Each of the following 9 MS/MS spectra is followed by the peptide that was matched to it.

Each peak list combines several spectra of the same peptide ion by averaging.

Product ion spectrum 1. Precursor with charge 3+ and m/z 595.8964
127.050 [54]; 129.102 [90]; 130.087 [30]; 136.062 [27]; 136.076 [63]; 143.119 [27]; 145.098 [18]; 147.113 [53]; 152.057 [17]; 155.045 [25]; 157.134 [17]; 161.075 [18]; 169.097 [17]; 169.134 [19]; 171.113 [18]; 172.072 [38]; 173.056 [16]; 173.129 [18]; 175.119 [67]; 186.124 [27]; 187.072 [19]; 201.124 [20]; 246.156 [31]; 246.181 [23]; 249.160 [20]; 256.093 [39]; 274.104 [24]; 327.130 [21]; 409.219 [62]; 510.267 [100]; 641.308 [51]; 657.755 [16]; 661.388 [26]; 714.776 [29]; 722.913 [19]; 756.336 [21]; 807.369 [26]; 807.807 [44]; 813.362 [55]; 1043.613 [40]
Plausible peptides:
  GNGEDSYGGNGDMTYAR, carrying a sodium ion in place of a proton (+21.982 Da) at an undetermined site - high
Peaks accounted for:
127.050 [54] [unassigned]; 129.102 [90] [unassigned]; 130.087 [30] [unassigned]; 136.062 [27] [unassigned]; 136.076 [63] [imm. Y]; 143.119 [27] [unassigned]; 145.098 [18] [unassigned]; 147.113 [53] [unassigned]; 152.057 [17] [unassigned]; 155.045 [25] [b2-NH3]; 157.134 [17] [unassigned]; 161.075 [18] [unassigned]; 169.097 [17] [unassigned]; 169.134 [19] [unassigned]; 171.113 [18] [unassigned]; 172.072 [38] [b2]; 173.056 [16] [int(GD)]; 173.129 [18] [unassigned]; 175.119 [67] [y1]; 186.124 [27] [unassigned]; 187.072 [19] [int(GE)]; 201.124 [20] [unassigned]; 246.156 [31] [y2]; 246.181 [23] [unassigned]; 249.160 [20] [unassigned]; 256.093 [39] [unassigned]; 274.104 [24] [unassigned]; 327.130 [21] [unassigned]; 409.219 [62] [y3]; 510.267 [100] [y4]; 641.308 [51] [y5]; 657.755 [16] [unassigned]; 661.388 [26] [unassigned]; 714.776 [29] [y13²⁺]; 722.913 [19] [unassigned]; 756.336 [21] [y6]; 807.369 [26] [unassigned]; 807.807 [44] [y15²⁺]; 813.362 [55] [y7]; 1043.613 [40] [unassigned]

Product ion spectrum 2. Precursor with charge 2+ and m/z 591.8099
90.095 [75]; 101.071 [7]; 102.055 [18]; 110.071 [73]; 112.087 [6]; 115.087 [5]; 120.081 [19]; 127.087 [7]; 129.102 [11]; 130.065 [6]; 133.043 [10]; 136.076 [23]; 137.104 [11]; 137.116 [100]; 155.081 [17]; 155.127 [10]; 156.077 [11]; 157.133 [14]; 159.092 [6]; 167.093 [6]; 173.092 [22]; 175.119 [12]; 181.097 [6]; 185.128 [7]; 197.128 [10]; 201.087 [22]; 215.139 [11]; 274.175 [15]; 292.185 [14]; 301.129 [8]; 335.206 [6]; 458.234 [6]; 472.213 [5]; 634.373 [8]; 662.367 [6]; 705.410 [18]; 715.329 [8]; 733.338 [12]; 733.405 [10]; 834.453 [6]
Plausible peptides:
  AEIK(+8.01)DYYHK(+8.01) - high
Peaks accounted for:
90.095 [75] [unassigned]; 101.071 [7] [unassigned]; 102.055 [18] [imm. E]; 110.071 [73] [imm. H]; 112.087 [6] [unassigned]; 115.087 [5] [unassigned]; 120.081 [19] [unassigned]; 127.087 [7] [unassigned]; 129.102 [11] [unassigned]; 130.065 [6] [unassigned]; 133.043 [10] [unassigned]; 136.076 [23] [imm. Y]; 137.104 [11] [unassigned]; 137.116 [100] [y1-H2O]; 155.081 [17] [unassigned]; 155.127 [10] [y1]; 156.077 [11] [unassigned]; 157.133 [14] [unassigned]; 159.092 [6] [unassigned]; 167.093 [6] [unassigned]; 173.092 [22] [a2]; 175.119 [12] [unassigned]; 181.097 [6] [unassigned]; 185.128 [7] [unassigned]; 197.128 [10] [unassigned]; 201.087 [22] [b2]; 215.139 [11] [unassigned]; 274.175 [15] [y2-H2O]; 292.185 [14] [y2]; 301.129 [8] [unassigned]; 335.206 [6] [unassigned]; 458.234 [6] [unassigned]; 472.213 [5] [unassigned]; 634.373 [8] [unassigned]; 662.367 [6] [unassigned]; 705.410 [18] [unassigned]; 715.329 [8] [y5-H2O]; 733.338 [12] [y5]; 733.405 [10] [unassigned]; 834.453 [6] [unassigned]

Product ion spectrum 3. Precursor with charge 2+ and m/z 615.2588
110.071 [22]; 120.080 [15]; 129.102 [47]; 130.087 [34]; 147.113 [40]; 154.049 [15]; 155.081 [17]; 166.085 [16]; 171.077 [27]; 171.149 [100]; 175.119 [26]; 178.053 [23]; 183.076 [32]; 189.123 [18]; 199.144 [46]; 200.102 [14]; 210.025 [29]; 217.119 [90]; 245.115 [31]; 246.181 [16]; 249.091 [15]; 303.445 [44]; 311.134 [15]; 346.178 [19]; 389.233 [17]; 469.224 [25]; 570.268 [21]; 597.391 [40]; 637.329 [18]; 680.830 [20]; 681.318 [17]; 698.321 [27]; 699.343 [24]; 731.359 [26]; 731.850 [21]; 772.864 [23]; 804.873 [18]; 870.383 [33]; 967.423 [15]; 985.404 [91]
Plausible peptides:
  (+58.01)-SVDGDQTYMR - high
Peaks accounted for:
110.071 [22] [unassigned]; 120.080 [15] [unassigned]; 129.102 [47] [unassigned]; 130.087 [34] [unassigned]; 147.113 [40] [unassigned]; 154.049 [15] [unassigned]; 155.081 [17] [unassigned]; 166.085 [16] [unassigned]; 171.077 [27] [unassigned]; 171.149 [100] [unassigned]; 175.119 [26] [y1]; 178.053 [23] [unassigned]; 183.076 [32] [unassigned]; 189.123 [18] [unassigned]; 199.144 [46] [unassigned]; 200.102 [14] [unassigned]; 210.025 [29] [unassigned]; 217.119 [90] [a2]; 245.115 [31] [b2]; 246.181 [16] [unassigned]; 249.091 [15] [unassigned]; 303.445 [44] [unassigned]; 311.134 [15] [unassigned]; 346.178 [19] [unassigned]; 389.233 [17] [unassigned]; 469.224 [25] [y3]; 570.268 [21] [y4]; 597.391 [40] [unassigned]; 637.329 [18] [unassigned]; 680.830 [20] [unassigned]; 681.318 [17] [y5-NH3]; 698.321 [27] [y5]; 699.343 [24] [unassigned]; 731.359 [26] [unassigned]; 731.850 [21] [unassigned]; 772.864 [23] [unassigned]; 804.873 [18] [unassigned]; 870.383 [33] [y7]; 967.423 [15] [unassigned]; 985.404 [91] [y8]

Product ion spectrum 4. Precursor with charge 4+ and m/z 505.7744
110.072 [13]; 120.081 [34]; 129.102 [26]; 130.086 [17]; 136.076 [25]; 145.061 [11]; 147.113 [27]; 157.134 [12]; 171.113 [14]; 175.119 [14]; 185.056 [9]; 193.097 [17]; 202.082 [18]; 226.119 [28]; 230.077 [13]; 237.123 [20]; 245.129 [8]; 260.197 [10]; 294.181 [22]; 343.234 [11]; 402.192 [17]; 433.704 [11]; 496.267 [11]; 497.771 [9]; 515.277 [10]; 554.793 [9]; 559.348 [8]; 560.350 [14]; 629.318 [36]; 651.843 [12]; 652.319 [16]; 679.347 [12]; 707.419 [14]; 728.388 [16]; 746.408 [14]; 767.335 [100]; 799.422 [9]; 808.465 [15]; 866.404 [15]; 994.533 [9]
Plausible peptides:
  RNMINVALNN(+0.98)GTLQHPVK - fairly high
  RNMINVALNNGTLQ(+0.98)HPVK - very low
Same sequence; the site is what is uncertain.
Peaks accounted for under the best match:
110.072 [13] [imm. H]; 120.081 [34] [unassigned]; 129.102 [26] [y1-H2O]; 130.086 [17] [y1-NH3]; 136.076 [25] [unassigned]; 145.061 [11] [unassigned]; 147.113 [27] [y1]; 157.134 [12] [unassigned]; 171.113 [14] [unassigned]; 175.119 [14] [unassigned]; 185.056 [9] [unassigned]; 193.097 [17] [unassigned]; 202.082 [18] [unassigned]; 226.119 [28] [unassigned]; 230.077 [13] [unassigned]; 237.123 [20] [unassigned]; 245.129 [8] [unassigned]; 260.197 [10] [unassigned]; 294.181 [22] [unassigned]; 343.234 [11] [y3]; 402.192 [17] [b3]; 433.704 [11] [unassigned]; 496.267 [11] [unassigned]; 497.771 [9] [y9²⁺]; 515.277 [10] [b4]; 554.793 [9] [y10²⁺]; 559.348 [8] [unassigned]; 560.350 [14] [unassigned]; 629.318 [36] [b5]; 651.843 [12] [unassigned]; 652.319 [16] [unassigned]; 679.347 [12] [unassigned]; 707.419 [14] [unassigned]; 728.388 [16] [b6]; 746.408 [14] [unassigned]; 767.335 [100] [unassigned]; 799.422 [9] [b7]; 808.465 [15] [unassigned]; 866.404 [15] [unassigned]; 994.533 [9] [y9]

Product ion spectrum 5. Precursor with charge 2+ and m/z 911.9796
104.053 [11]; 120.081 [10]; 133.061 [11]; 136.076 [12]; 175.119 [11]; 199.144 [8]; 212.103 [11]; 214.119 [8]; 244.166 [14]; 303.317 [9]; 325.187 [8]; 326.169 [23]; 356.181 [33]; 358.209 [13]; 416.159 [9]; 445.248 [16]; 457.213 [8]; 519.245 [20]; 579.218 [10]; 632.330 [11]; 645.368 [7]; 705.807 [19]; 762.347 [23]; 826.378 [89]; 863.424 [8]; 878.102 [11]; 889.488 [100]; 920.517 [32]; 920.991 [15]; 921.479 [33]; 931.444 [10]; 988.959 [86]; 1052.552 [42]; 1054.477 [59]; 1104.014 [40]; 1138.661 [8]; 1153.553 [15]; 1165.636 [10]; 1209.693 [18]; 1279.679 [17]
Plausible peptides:
  DMVVVNLYPFAQTVAR - fairly high
Peaks accounted for:
104.053 [11] [imm. M]; 120.081 [10] [imm. F]; 133.061 [11] [unassigned]; 136.076 [12] [imm. Y]; 175.119 [11] [y1]; 199.144 [8] [unassigned]; 212.103 [11] [unassigned]; 214.119 [8] [unassigned]; 244.166 [14] [unassigned]; 303.317 [9] [unassigned]; 325.187 [8] [unassigned]; 326.169 [23] [unassigned]; 356.181 [33] [unassigned]; 358.209 [13] [unassigned]; 416.159 [9] [unassigned]; 445.248 [16] [y8²⁺]; 457.213 [8] [unassigned]; 519.245 [20] [unassigned]; 579.218 [10] [unassigned]; 632.330 [11] [unassigned]; 645.368 [7] [y6]; 705.807 [19] [unassigned]; 762.347 [23] [unassigned]; 826.378 [89] [unassigned]; 863.424 [8] [unassigned]; 878.102 [11] [unassigned]; 889.488 [100] [y8]; 920.517 [32] [unassigned]; 920.991 [15] [unassigned]; 921.479 [33] [unassigned]; 931.444 [10] [unassigned]; 988.959 [86] [unassigned]; 1052.552 [42] [y9]; 1054.477 [59] [unassigned]; 1104.014 [40] [unassigned]; 1138.661 [8] [unassigned]; 1153.553 [15] [unassigned]; 1165.636 [10] [y10]; 1209.693 [18] [unassigned]; 1279.679 [17] [y11]

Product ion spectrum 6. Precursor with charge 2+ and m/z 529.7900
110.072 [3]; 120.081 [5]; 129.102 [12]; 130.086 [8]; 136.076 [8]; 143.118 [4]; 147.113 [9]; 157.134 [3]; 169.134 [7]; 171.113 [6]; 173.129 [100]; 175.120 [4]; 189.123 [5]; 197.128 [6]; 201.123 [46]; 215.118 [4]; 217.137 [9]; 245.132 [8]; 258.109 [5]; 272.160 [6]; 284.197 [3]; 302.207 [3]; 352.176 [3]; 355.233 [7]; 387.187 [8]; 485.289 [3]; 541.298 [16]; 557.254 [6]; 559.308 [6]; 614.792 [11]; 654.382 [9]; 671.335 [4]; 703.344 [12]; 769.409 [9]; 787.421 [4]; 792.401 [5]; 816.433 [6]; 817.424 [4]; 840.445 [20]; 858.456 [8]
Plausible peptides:
  SLADIGEALK(+42.01) - high
Peaks accounted for:
110.072 [3] [unassigned]; 120.081 [5] [unassigned]; 129.102 [12] [unassigned]; 130.086 [8] [unassigned]; 136.076 [8] [unassigned]; 143.118 [4] [imm. K(ac)]; 147.113 [9] [unassigned]; 157.134 [3] [unassigned]; 169.134 [7] [unassigned]; 171.113 [6] [y1-H2O]; 173.129 [100] [a2]; 175.120 [4] [unassigned]; 189.123 [5] [y1]; 197.128 [6] [unassigned]; 201.123 [46] [b2]; 215.118 [4] [unassigned]; 217.137 [9] [unassigned]; 245.132 [8] [unassigned]; 258.109 [5] [int(GEA)]; 272.160 [6] [b3]; 284.197 [3] [y2-H2O]; 302.207 [3] [y2]; 352.176 [3] [unassigned]; 355.233 [7] [y3-H2O]; 387.187 [8] [b4]; 485.289 [3] [unassigned]; 541.298 [16] [y5-H2O]; 557.254 [6] [unassigned]; 559.308 [6] [y5]; 614.792 [11] [unassigned]; 654.382 [9] [y6-H2O]; 671.335 [4] [unassigned]; 703.344 [12] [unassigned]; 769.409 [9] [y7-H2O]; 787.421 [4] [y7]; 792.401 [5] [unassigned]; 816.433 [6] [unassigned]; 817.424 [4] [unassigned]; 840.445 [20] [y8-H2O]; 858.456 [8] [y8]

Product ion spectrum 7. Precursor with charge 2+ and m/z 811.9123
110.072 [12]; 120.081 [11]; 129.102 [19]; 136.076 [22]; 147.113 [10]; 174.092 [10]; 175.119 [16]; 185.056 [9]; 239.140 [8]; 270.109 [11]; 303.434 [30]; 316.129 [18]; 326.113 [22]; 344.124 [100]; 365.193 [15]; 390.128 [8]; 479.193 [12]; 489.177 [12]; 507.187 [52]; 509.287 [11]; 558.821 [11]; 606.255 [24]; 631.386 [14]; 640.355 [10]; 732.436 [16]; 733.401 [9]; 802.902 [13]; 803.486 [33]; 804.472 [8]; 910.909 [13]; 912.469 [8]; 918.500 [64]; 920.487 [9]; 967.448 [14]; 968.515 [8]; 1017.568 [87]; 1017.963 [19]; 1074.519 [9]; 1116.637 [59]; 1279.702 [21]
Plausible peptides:
  (+42.01)-DWYVVDATGKTLGR - high
Peaks accounted for:
110.072 [12] [unassigned]; 120.081 [11] [unassigned]; 129.102 [19] [unassigned]; 136.076 [22] [imm. Y]; 147.113 [10] [unassigned]; 174.092 [10] [unassigned]; 175.119 [16] [y1]; 185.056 [9] [unassigned]; 239.140 [8] [unassigned]; 270.109 [11] [unassigned]; 303.434 [30] [unassigned]; 316.129 [18] [a2]; 326.113 [22] [b2-H2O]; 344.124 [100] [b2]; 365.193 [15] [unassigned]; 390.128 [8] [unassigned]; 479.193 [12] [a3]; 489.177 [12] [b3-H2O]; 507.187 [52] [b3]; 509.287 [11] [y10²⁺]; 558.821 [11] [y11²⁺]; 606.255 [24] [b4]; 631.386 [14] [y6]; 640.355 [10] [y12²⁺]; 732.436 [16] [y7]; 733.401 [9] [unassigned]; 802.902 [13] [prec-H2O²⁺]; 803.486 [33] [unassigned]; 804.472 [8] [unassigned]; 910.909 [13] [unassigned]; 912.469 [8] [unassigned]; 918.500 [64] [y9]; 920.487 [9] [unassigned]; 967.448 [14] [unassigned]; 968.515 [8] [unassigned]; 1017.568 [87] [y10]; 1017.963 [19] [unassigned]; 1074.519 [9] [unassigned]; 1116.637 [59] [y11]; 1279.702 [21] [y12]

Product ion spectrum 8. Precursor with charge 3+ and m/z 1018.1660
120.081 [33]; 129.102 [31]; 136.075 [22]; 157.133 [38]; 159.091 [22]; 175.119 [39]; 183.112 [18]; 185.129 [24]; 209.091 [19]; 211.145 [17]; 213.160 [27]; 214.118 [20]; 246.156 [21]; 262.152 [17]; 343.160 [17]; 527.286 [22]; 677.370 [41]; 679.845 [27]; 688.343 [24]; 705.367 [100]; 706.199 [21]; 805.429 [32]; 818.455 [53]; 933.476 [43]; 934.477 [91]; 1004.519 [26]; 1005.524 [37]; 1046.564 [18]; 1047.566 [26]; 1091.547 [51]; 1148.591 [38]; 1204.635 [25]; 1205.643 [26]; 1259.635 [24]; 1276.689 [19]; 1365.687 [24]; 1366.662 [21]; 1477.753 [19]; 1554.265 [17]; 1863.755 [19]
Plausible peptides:
  ALEAAALDDIYWGC(+57.02)VQQTLEQGFNIAR - fairly high
Peaks accounted for:
120.081 [33] [imm. F]; 129.102 [31] [unassigned]; 136.075 [22] [imm. Y]; 157.133 [38] [a2]; 159.091 [22] [imm. W]; 175.119 [39] [y1]; 183.112 [18] [unassigned]; 185.129 [24] [b2]; 209.091 [19] [unassigned]; 211.145 [17] [unassigned]; 213.160 [27] [unassigned]; 214.118 [20] [int(AAA)]; 246.156 [21] [y2]; 262.152 [17] [unassigned]; 343.160 [17] [int(EAAA)]; 527.286 [22] [b6]; 677.370 [41] [y6]; 679.845 [27] [unassigned]; 688.343 [24] [unassigned]; 705.367 [100] [unassigned]; 706.199 [21] [unassigned]; 805.429 [32] [y7]; 818.455 [53] [unassigned]; 933.476 [43] [unassigned]; 934.477 [91] [y8]; 1004.519 [26] [unassigned]; 1005.524 [37] [unassigned]; 1046.564 [18] [unassigned]; 1047.566 [26] [y9]; 1091.547 [51] [unassigned]; 1148.591 [38] [y10]; 1204.635 [25] [unassigned]; 1205.643 [26] [unassigned]; 1259.635 [24] [y11-NH3]; 1276.689 [19] [y11]; 1365.687 [24] [unassigned]; 1366.662 [21] [unassigned]; 1477.753 [19] [unassigned]; 1554.265 [17] [unassigned]; 1863.755 [19] [unassigned]

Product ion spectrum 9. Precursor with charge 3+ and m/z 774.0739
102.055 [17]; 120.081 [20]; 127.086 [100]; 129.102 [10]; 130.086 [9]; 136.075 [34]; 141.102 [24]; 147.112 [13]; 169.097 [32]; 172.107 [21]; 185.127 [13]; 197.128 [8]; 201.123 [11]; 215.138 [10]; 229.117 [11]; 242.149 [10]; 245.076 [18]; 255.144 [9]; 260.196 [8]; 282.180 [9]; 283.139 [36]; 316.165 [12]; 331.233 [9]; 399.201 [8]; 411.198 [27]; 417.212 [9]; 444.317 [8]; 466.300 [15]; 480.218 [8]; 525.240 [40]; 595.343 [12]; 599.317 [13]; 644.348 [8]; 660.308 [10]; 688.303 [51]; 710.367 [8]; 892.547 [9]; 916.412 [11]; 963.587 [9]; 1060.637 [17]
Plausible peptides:
  (+58.01)-PQQNYLDELTPAFTSLLAIK - fairly high
Peaks accounted for:
102.055 [17] [imm. E]; 120.081 [20] [imm. F]; 127.086 [100] [unassigned]; 129.102 [10] [y1-H2O]; 130.086 [9] [y1-NH3]; 136.075 [34] [imm. Y]; 141.102 [24] [unassigned]; 147.112 [13] [y1]; 169.097 [32] [unassigned]; 172.107 [21] [unassigned]; 185.127 [13] [unassigned]; 197.128 [8] [unassigned]; 201.123 [11] [unassigned]; 215.138 [10] [unassigned]; 229.117 [11] [unassigned]; 242.149 [10] [unassigned]; 245.076 [18] [unassigned]; 255.144 [9] [unassigned]; 260.196 [8] [y2]; 282.180 [9] [unassigned]; 283.139 [36] [unassigned]; 316.165 [12] [unassigned]; 331.233 [9] [y3]; 399.201 [8] [unassigned]; 411.198 [27] [unassigned]; 417.212 [9] [unassigned]; 444.317 [8] [y4]; 466.300 [15] [unassigned]; 480.218 [8] [unassigned]; 525.240 [40] [unassigned]; 595.343 [12] [unassigned]; 599.317 [13] [unassigned]; 644.348 [8] [unassigned]; 660.308 [10] [unassigned]; 688.303 [51] [unassigned]; 710.367 [8] [unassigned]; 892.547 [9] [y8]; 916.412 [11] [unassigned]; 963.587 [9] [y9]; 1060.637 [17] [y10]

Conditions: The analysed material came from Escherichia coli. Peptides were fragmented with HCD.